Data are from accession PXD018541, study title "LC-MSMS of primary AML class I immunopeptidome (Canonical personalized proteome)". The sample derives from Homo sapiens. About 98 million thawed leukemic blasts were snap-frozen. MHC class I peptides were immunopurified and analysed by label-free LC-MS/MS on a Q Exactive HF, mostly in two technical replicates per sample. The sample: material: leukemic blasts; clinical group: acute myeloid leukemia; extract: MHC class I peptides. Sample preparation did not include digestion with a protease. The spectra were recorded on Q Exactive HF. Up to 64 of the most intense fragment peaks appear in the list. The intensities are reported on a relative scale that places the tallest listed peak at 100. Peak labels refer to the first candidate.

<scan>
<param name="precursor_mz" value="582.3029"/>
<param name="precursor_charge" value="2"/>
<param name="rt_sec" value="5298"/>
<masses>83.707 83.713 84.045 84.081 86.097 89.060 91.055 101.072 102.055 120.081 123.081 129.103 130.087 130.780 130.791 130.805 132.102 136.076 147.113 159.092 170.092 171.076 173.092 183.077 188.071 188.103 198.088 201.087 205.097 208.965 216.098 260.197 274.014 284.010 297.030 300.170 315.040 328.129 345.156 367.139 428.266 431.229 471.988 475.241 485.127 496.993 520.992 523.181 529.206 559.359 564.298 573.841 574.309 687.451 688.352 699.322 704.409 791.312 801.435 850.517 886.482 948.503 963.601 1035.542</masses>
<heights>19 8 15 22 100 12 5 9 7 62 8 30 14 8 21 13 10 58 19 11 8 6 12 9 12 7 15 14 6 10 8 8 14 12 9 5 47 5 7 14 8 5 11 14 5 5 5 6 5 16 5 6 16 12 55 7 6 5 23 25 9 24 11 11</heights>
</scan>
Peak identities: 205.097 = y(1) | 475.241 = y(3) | 574.309 = y(4) | 688.352 = y(5) | 801.435 = y(6) | 948.503 = y(7) | 1035.542 = y(8) | 216.098 = b(2) | 198.088 = b(2)-H2O | 345.156 = b(3)-H2O | 101.072 = a(1) | 188.103 = a(2) | 84.045 = Imm-Q-NH3 | 86.097 = Imm-L/I | 120.081 = Imm-F | 159.092 = Imm-W
Match: QSFLNVRNW 0.99
Modified residues: none
Theoretical neutral mass: 1162.5883 Da
Precursor error: +2.5 ppm
Explained intensity: 39%
Backbone bonds with an ion: 7 of 8
Measured neutral mass: 1162.591 Da
Stretches of unproven order: R7-N8
Likely interfering peptide: EALYKWLLK, charge 2, m/z 582.35; its peaks: 147.113 = y(1) | 201.087 = b(2) | 260.197 = y(2) | 559.359 = y(4) | 687.451 = y(5) | 850.517 = y(6) | 963.601 = y(7)